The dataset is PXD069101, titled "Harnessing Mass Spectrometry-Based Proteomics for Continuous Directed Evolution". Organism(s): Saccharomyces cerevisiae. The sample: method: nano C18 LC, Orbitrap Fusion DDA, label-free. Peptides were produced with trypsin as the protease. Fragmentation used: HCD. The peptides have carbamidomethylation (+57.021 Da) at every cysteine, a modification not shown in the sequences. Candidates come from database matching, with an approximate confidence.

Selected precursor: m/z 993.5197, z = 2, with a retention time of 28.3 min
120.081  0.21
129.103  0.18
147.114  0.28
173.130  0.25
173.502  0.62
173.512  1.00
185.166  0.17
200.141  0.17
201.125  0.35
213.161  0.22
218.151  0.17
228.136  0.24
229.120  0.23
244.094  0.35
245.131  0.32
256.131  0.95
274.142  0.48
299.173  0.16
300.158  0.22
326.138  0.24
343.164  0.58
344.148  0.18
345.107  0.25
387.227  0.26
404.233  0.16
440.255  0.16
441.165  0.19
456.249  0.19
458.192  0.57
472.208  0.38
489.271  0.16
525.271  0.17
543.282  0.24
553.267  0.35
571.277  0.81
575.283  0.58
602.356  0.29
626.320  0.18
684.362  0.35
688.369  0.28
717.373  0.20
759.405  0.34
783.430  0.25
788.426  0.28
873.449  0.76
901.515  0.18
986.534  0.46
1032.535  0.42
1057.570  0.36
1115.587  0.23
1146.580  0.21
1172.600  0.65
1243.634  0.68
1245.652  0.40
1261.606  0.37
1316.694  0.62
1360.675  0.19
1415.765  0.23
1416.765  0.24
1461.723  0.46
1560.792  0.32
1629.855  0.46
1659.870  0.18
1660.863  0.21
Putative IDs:
* LNDDLVASQELWLNDLK | 0.99
Modifications: none
Error: +7.2 ppm
Protein: NAD-specific glutamate dehydrogenase (GDH2, P33327)
Residues: 1003-1019
Precursor neutral mass: 1985.025 Da
Stretches of unproven order: L1-N2, S8-E10, L11-W12, N14-L16
Peak assignments: y1-H2O = 129.103, y1 = 147.114, a2 = 200.141, b2 = 228.136, b3-NH3 = 326.138, b3 = 343.164, int. DDL = 344.148, int. NDD = 345.107, b4-NH3 = 441.165, int. LNDL = 456.249, b4 = 458.192, y4 = 489.271, a5 = 543.282, b5-H2O = 553.267, b5 = 571.277, y5 = 602.356, y7 = 901.515, y10 = 1245.652, y11 = 1316.694, y12 = 1415.765, y12 isotope = 1416.765